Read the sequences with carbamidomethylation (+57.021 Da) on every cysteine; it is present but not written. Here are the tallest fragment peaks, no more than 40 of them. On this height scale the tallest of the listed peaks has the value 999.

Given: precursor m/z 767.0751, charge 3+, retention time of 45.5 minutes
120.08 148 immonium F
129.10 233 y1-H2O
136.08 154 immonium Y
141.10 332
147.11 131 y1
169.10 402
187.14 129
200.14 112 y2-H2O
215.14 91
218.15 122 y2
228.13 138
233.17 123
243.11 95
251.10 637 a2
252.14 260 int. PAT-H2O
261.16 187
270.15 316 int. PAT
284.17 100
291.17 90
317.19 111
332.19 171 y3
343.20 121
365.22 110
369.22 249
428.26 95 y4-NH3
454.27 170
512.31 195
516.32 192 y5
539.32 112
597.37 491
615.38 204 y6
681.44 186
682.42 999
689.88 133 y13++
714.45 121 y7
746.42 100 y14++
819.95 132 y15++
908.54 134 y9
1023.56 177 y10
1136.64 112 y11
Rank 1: DYPATIFLNQLDGHVVAINAK
Est. probability: 50%
Other candidates: DYPATIFLNQLDGHVVALNAK (50%)
Neutral mass: 2298.203 Da

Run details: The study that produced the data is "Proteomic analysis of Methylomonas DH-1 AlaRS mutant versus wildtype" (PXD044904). The analysed material came from Methylomonas sp. Digestion enzyme: trypsin. Spectra were recorded on Q Exactive Plus using HCD fragmentation.